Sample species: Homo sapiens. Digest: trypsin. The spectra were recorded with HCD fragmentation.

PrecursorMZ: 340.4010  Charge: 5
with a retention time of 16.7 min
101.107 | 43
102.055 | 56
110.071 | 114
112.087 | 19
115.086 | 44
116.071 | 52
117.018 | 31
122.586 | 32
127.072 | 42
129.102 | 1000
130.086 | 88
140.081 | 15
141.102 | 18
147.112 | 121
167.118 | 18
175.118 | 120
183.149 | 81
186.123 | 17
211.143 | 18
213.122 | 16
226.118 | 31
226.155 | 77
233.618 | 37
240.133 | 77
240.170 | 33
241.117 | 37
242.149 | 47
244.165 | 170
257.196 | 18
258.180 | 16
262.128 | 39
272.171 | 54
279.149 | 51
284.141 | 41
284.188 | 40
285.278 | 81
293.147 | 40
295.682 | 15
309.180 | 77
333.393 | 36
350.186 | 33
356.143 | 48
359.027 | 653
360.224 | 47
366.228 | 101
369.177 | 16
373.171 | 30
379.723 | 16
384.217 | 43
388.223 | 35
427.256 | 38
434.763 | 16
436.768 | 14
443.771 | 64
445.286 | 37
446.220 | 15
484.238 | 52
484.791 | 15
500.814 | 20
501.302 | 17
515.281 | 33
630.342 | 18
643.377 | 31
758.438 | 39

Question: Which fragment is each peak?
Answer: 147.112: y1 +K; 244.165: y2 +P; 122.586: y2^2+; 501.302: y4 +EK; 630.342: y5 +E; 758.438: y6 +K; 379.723: y6^2+; 443.771: y7^2+ +K; 366.228: y9^3+ +PI; 373.171: b3 +KED; 350.186: b6^2+ +KTP; 129.102: y1-18; 130.086: y1-17; 226.155: y2-18; 242.149: y4-18^2+; 434.763: y7-18^2+; 240.133: b2-18; 241.117: b2-17; 356.143: b3-17; 484.238: b4-17; 293.147: b5-17^2+; 101.107: a1; 515.281: KKEE internal; 102.055: Imm-E

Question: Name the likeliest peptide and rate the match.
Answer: KEDKTPIKKEEKPK [near certain]

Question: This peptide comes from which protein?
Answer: Microtubule-associated protein 1B (MAP1B, P46821), residues 663 to 676.

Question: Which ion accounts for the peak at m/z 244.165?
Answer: Peak at m/z 244.165, assigned y2: the last 2 residues (PK), charge 1+.